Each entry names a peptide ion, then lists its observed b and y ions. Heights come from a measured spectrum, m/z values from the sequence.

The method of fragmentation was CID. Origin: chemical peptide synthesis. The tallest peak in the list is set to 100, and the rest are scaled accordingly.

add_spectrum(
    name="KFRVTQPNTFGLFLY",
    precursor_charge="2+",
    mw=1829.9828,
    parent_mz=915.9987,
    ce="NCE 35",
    peakList={276.171: (1, "b_2"), 295.165: (2, "y_2"), 429.253: (1, "b_7^2+"), 432.272: (3, "b_3"), 442.234: (2, "y_3"), 486.275: (1, "b_8^2+"), 531.340: (2, "b_4"), 536.799: (1, "b_9^2+"), 555.318: (1, "y_4"), 610.333: (2, "b_10^2+"), 612.339: (3, "y_5"), 632.388: (5, "b_5"), 638.844: (3, "b_11^2+"), 695.385: (26, "b_12^2+"), 759.408: (13, "y_6"), 760.446: (64, "b_6"), 768.920: (36, "b_13^2+"), 778.417: (2, "y_13^2+"), 825.462: (100, "b_14^2+"), 851.951: (1, "y_14^2+"), 857.499: (3, "b_7"), 860.455: (1, "y_7"), 971.542: (6, "b_8"), 974.498: (1, "y_8"), 1071.551: (25, "y_9"), 1072.590: (15, "b_9"), 1199.609: (2, "y_10"), 1219.658: (15, "b_10"), 1276.680: (5, "b_11"), 1300.657: (1, "y_11"), 1389.764: (11, "b_12"), 1399.726: (1, "y_12"), 1536.832: (2, "b_13"), 1555.827: (2, "y_13"), 1649.916: (1, "b_14"), 1702.895: (1, "y_14")}
)

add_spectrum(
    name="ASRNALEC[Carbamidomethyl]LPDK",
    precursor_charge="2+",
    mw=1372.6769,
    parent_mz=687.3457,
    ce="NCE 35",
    peakList={262.140: (3, "y_2"), 307.174: (1, "b_6^2+"), 315.178: (1, "b_3"), 359.193: (16, "y_3"), 429.220: (1, "b_4"), 437.721: (1, "y_7^2+"), 451.711: (1, "b_8^2+"), 472.277: (4, "y_4"), 473.239: (1, "y_8^2+"), 500.258: (1, "b_5"), 508.253: (1, "b_9^2+"), 530.261: (1, "y_9^2+"), 556.779: (100, "b_10^2+"), 608.311: (1, "y_10^2+"), 613.342: (5, "b_6"), 614.293: (4, "b_11^2+"), 632.307: (7, "y_5"), 742.384: (9, "b_7"), 761.350: (3, "y_6"), 874.434: (1, "y_7"), 902.415: (6, "b_8"), 945.471: (1, "y_8"), 1015.499: (30, "b_9"), 1059.514: (1, "y_9"), 1112.552: (7, "b_10"), 1215.615: (1, "y_10"), 1227.579: (7, "b_11")}
)

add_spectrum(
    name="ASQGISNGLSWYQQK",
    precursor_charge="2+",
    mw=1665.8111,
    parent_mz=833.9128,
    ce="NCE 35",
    peakList={275.171: (4, "y_2"), 287.135: (1, "b_3"), 344.156: (7, "b_4"), 403.230: (18, "y_3"), 457.241: (16, "b_5"), 476.748: (1, "y_7^2+"), 544.273: (4, "b_6"), 562.280: (1, "y_9^2+"), 566.293: (63, "y_4"), 658.315: (8, "b_7"), 662.338: (2, "y_11^2+"), 715.337: (5, "b_8"), 752.373: (41, "y_5"), 754.878: (38, "y_13^2+"), 828.421: (1, "b_9"), 839.405: (20, "y_6"), 915.453: (10, "b_10"), 952.489: (12, "y_7"), 1009.510: (42, "y_8"), 1101.532: (12, "b_11"), 1123.553: (30, "y_9"), 1210.585: (100, "y_10"), 1264.596: (17, "b_12"), 1323.669: (6, "y_11"), 1380.691: (17, "y_12"), 1392.654: (10, "b_13"), 1508.749: (1, "y_13"), 1520.713: (8, "b_14")}
)

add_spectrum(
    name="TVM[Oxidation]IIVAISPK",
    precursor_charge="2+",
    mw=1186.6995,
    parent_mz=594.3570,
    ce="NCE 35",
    peakList={201.123: (9, "b_2"), 244.166: (11, "y_2"), 258.163: (1, "y_5^2+"), 331.198: (73, "y_3"), 348.159: (15, "b_3"), 364.239: (2, "y_7^2+"), 420.781: (1, "y_8^2+"), 444.282: (15, "y_4"), 461.243: (16, "b_4"), 494.299: (100, "y_9^2+"), 515.319: (24, "y_5"), 574.327: (17, "b_5"), 614.387: (37, "y_6"), 673.395: (13, "b_6"), 727.471: (38, "y_7"), 744.432: (20, "b_7"), 840.555: (38, "y_8"), 857.516: (50, "b_8"), 944.549: (17, "b_9"), 987.591: (64, "y_9"), 1041.601: (1, "b_10")}
)

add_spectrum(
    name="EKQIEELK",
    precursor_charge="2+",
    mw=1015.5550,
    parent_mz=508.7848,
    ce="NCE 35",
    peakList={147.113: (3, "y_1"), 250.147: (1, "b_4^2+"), 258.145: (11, "b_2"), 260.197: (63, "y_2"), 316.187: (1, "y_5^2+"), 379.190: (1, "b_6^2+"), 380.216: (1, "y_6^2+"), 386.203: (15, "b_3"), 389.239: (25, "y_3"), 444.263: (44, "y_7^2+"), 499.287: (30, "b_4"), 518.282: (41, "y_4"), 628.330: (18, "b_5"), 631.366: (60, "y_5"), 757.373: (36, "b_6"), 759.425: (100, "y_6"), 870.457: (17, "b_7"), 887.520: (3, "y_7")}
)

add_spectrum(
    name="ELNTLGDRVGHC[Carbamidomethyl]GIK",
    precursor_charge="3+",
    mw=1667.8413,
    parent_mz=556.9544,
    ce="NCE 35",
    peakList={239.128: (1, "y_4^2+"), 243.134: (4, "b_2"), 260.197: (1, "y_2"), 317.218: (2, "y_3"), 336.168: (3, "y_6^2+"), 357.177: (2, "b_3"), 450.233: (1, "b_8^2+"), 458.225: (3, "b_4"), 463.753: (9, "y_8^2+"), 477.249: (4, "y_4"), 499.767: (2, "b_9^2+"), 521.267: (13, "y_9^2+"), 528.278: (3, "b_10^2+"), 549.777: (100, "y_10^2+"), 571.309: (2, "b_5"), 596.807: (1, "b_11^2+"), 606.319: (30, "y_11^2+"), 614.308: (3, "y_5"), 628.330: (1, "b_6"), 656.843: (30, "y_12^2+"), 671.329: (8, "y_6"), 676.822: (1, "b_12^2+"), 705.333: (9, "b_13^2+"), 713.865: (59, "y_13^2+"), 743.357: (2, "b_7"), 761.875: (8, "b_14^2+"), 770.398: (4, "y_7"), 770.407: (4, "y_14^2+"), 899.458: (1, "b_8"), 926.499: (1, "y_8"), 998.527: (1, "b_9"), 1098.547: (1, "y_10")}
)